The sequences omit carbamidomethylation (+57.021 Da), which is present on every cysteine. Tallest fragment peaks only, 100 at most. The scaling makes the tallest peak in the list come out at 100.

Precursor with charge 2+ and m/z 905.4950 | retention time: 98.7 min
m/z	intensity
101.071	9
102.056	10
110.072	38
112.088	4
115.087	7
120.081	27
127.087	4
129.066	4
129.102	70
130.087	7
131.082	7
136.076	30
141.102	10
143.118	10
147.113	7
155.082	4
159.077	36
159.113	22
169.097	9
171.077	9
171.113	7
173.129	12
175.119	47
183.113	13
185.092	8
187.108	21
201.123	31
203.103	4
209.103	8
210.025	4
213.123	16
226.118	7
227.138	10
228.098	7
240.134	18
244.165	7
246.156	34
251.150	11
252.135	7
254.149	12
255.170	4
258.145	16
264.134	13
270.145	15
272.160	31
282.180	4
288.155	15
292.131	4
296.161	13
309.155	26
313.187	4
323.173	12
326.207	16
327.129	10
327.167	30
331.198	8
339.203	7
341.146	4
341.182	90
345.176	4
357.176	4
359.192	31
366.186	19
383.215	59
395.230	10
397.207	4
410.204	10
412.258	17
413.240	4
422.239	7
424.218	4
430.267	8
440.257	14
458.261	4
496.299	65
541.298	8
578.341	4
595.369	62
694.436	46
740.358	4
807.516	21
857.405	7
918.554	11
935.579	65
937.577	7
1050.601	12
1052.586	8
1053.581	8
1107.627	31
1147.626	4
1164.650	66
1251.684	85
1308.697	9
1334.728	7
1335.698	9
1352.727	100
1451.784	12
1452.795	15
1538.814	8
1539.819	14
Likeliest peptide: TGLSVTSGGDQLVVLHAR
Posterior probability: 99%
Close rivals: none
Formula: C77H132N24O26; Calculated mass: 1808.9745 Da; Error: +0.5 ppm; Share of listed intensity explained: 71%; From protein: Unconventional myosin-Ig (MYO1G, B0I1T2); Species: Homo sapiens; Measured neutral mass: 1808.975 Da
Explained peaks: y1 175.119, y2 246.156, y3 383.215, y4 496.299, y5 595.369, y6 694.436, y7 807.516, y8 935.579, y9 1050.601, y10 1107.627, y11 1164.650, y12 1251.684, y13 1352.727, y14 1451.784, b2 159.077, b3 272.160, b4 359.192, b5 458.261, y3-NH3 366.186, y5-NH3 578.341, y8-NH3 918.554, y11-NH3 1147.626, y13-H2O 1334.728, y13-NH3 1335.698, b3-H2O 254.149, b4-H2O 341.182, b6-H2O 541.298, b10-H2O 857.405, a2 131.082, a3 244.165, a4 331.198, a5 430.267, internal GL-CO 143.118, internal SV-CO 159.113, internal SV-H2O 169.097, internal GL 171.113, internal LS-CO 173.129, internal LS-H2O 183.113, internal SV 187.108, internal LS 201.123, internal HA 209.103, internal GLS-H2O 240.134, internal LH 251.150, internal GLS 258.145, internal SVT-H2O 270.145, internal SVT 288.155, internal VTSG 345.176, internal DQL 357.176, imm(Q) 101.071, imm(H) 110.072, imm(R-NH3) 112.088, y14 isotope 1452.795

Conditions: Sample species: Homo sapiens. Fragmentation type: HCD.